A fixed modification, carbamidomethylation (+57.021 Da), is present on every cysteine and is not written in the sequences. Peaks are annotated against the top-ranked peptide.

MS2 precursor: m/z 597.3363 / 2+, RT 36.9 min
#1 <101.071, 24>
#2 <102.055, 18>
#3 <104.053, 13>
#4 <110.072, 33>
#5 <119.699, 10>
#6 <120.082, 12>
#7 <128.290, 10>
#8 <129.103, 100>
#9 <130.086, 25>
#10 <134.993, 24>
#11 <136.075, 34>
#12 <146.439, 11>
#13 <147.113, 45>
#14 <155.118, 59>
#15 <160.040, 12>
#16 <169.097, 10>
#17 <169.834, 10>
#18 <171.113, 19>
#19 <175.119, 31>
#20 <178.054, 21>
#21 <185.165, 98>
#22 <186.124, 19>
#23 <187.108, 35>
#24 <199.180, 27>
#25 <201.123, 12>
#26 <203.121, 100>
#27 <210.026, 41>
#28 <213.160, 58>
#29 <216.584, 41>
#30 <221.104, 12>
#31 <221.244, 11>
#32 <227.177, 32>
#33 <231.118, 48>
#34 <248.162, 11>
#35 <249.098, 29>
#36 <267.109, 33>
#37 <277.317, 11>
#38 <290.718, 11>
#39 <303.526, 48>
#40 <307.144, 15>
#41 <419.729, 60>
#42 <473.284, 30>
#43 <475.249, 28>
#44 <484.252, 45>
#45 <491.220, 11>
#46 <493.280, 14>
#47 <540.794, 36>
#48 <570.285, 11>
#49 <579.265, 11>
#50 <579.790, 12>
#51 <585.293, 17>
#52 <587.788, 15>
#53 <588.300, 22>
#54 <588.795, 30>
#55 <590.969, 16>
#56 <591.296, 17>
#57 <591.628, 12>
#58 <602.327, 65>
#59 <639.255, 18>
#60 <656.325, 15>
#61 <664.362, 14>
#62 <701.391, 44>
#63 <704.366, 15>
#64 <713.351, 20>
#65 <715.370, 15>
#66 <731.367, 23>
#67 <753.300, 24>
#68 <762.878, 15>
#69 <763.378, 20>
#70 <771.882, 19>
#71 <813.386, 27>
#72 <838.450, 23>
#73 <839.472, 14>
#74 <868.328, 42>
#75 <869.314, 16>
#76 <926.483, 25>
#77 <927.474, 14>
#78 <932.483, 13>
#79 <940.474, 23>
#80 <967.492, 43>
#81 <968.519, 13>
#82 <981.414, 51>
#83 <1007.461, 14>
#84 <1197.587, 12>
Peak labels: 175.12 (y1), 473.28 (y4), 602.33 (y5), 701.39 (y6), 838.45 (y7), 419.73 (y7++), 967.49 (y8), 484.25 (y8++), 540.79 (y9++), 227.18 (b2), 493.28 (b4), 585.29 (y5-NH3), 475.25 (y8-H2O++), 199.18 (a2), 101.07 (imm. Q), 102.06 (imm. E), 110.07 (imm. H)
Ranked matches:
- ILEHVEGLQR 99%
Precursor mass error: +1.4 ppm | Bond coverage: 7 of 9 | Order taken from the database: G7-Q9

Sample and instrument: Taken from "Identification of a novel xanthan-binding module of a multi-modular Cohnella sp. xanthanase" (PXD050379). Taxon: Cohnella sp. The protein sample was treated with trypsin for digestion. Spectra were recorded on Q Exactive HF using HCD fragmentation.